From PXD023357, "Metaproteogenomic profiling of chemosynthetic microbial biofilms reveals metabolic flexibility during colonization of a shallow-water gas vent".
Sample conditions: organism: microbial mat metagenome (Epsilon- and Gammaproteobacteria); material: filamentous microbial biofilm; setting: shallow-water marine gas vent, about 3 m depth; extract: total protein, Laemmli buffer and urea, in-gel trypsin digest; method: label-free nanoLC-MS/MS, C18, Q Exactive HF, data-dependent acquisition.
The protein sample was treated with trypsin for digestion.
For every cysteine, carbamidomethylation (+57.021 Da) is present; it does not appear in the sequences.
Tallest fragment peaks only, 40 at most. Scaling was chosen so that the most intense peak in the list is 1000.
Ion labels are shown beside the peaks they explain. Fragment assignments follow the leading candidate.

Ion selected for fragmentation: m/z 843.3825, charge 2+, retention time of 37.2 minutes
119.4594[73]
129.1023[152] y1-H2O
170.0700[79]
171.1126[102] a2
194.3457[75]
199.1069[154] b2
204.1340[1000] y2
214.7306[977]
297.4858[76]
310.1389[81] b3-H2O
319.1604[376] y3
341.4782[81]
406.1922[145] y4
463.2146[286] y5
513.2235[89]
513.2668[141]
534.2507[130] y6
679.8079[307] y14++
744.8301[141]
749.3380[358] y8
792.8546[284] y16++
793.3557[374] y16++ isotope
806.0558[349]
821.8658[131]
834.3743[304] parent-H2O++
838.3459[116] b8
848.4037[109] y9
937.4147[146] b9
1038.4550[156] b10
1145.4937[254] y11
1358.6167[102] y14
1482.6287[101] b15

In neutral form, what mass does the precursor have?
1684.750 Da [(m/z − 1.00728) × 2].

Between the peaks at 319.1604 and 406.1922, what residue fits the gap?
The match is serine (S): gap 87.0318, residue mass 87.0320.

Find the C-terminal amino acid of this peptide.
Lysine, K.

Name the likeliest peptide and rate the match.
  TPEGGVCHVTNAGSN(deam)GK (confident, 99%)

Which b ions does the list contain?
b2, b8, b9, b10 and b15.